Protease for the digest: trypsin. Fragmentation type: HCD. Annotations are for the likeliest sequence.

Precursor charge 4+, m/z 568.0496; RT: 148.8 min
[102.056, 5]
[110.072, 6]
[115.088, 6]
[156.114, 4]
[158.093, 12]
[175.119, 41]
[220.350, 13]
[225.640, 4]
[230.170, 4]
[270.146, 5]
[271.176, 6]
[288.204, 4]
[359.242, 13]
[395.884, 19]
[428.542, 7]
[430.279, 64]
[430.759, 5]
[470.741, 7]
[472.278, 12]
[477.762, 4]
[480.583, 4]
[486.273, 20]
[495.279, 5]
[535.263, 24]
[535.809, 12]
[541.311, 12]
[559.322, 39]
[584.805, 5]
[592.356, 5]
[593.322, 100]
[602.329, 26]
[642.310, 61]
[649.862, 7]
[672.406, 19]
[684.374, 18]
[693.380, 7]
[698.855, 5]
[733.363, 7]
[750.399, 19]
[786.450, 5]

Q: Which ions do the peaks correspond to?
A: 102.056 (Imm-E), 110.072 (Imm-H), 158.093 (y(1)-NH3), 175.119 (y(1)), 230.170 (intact tag), 271.176 (y(2)-NH3), 288.204 (y(2)), 359.242 (y(3)), 428.542 (b(8) 3+), 430.279 (y(4)), 470.741 (b(5) 2+), 486.273 (b(6)-H3PO4 2+), 535.263 (b(6) 2+), 535.809 (b(7)-H3PO4 2+), 541.311 (y(5)-H2O), 559.322 (y(5)), 592.356 (b(3)-H3PO4), 593.322 (b(8)-H3PO4 2+), 642.310 (b(8) 2+), 649.862 (b(9)-H3PO4 2+), 672.406 (y(6)), 693.380 (b(10)-H3PO4 2+), 698.855 (b(9) 2+), 733.363 (b(10)-H2O 2+), 750.399 (b(11)-H3PO4 2+), 786.450 (y(7))

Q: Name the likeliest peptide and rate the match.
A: (tmt)-HRS(ph)IHEVDISNLEAALR 0.99

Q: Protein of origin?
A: Pleckstrin homology domain-containing family A member 6 (Plekha6, Q7TQG1), residues 990 to 1006.

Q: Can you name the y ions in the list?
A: y1, y2, y3, y4, y5, y6 and y7.